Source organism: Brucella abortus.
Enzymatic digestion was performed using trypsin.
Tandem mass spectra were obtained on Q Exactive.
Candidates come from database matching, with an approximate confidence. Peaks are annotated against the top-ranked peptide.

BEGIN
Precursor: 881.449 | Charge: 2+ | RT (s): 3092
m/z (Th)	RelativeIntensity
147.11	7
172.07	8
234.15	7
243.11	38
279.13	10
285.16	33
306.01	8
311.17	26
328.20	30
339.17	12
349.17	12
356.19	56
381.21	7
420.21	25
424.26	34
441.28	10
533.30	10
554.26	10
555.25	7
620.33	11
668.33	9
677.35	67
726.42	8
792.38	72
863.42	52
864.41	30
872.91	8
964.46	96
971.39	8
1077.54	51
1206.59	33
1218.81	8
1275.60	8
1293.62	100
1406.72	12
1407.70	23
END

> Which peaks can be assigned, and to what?
y1 +K 147.11, y3 +SD 349.17, y4 +A 420.21, y5 +L 533.30, y6 +S 620.33, y7 +G 677.35, y8 +N(+0.98) 792.38, y9 +A 863.42, y10 +T 964.46, y11 +I 1077.54, y12 +E 1206.59, y13 +S 1293.62, y14 +L 1406.72, b3 +IGN 285.16, b4 +A 356.19, y13-H2O 1275.60, b4-NH3 339.17, b7-NH3 668.33, a4 328.20, int(GN) 172.07, int(GNA) 243.11

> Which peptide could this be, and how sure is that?
IGNALSEITAN(+0.98)GSLASDK
Est. probability: 0.99

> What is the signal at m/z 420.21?
The annotation at m/z 420.21 is y4, which stands for the last 4 residues (ASDK), charge 1+.

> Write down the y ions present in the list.
y1, y3, y4, y5, y6, y7, y8, y9, y10, y11, y12, y13 and y14.